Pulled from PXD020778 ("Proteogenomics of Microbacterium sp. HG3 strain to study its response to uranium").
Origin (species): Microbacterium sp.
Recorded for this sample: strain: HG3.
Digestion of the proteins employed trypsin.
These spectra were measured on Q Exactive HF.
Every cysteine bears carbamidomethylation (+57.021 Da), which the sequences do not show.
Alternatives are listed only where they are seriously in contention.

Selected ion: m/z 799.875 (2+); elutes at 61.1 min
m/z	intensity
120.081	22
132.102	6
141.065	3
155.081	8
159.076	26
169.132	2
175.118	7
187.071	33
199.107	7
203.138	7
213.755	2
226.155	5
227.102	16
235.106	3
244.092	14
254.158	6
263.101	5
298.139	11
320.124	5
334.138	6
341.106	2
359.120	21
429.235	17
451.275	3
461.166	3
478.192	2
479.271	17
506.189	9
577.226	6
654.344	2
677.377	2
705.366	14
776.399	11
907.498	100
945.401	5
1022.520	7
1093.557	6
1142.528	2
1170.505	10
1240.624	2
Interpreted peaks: y1 at 132.102 | y2 at 203.138 | y4 at 429.235 | y6 at 654.344 | y8 at 907.498 | y9 at 1022.520 | y10 at 1093.557 | y11 at 1240.624 | b2 at 187.071 | b3 at 244.092 | b4 at 359.120 | b5 at 506.189 | b6 at 577.226 | b9 at 945.401 | b11 at 1170.505 | b4-H2O at 341.106 | a2 at 159.076 | a5 at 478.192 | int PE-CO at 199.107 | int PE at 227.102 | int DF-CO at 235.106 | int DF at 263.101 | int PEA at 298.139 | int GDF at 320.124 | int DFA at 334.138 | int PRPQ at 479.271 | int PRPQPE at 705.366 | imm(F) at 120.081
Candidates:
1) DAGDFADPRPQPEAL	confident
Modified residues: none | Molecular formula: C69H103N19O25 | Theoretical neutral mass: 1597.7372 Da | Matched intensity: 88% | Bond coverage: 10 of 14 | Precursor neutral mass: 1597.735 Da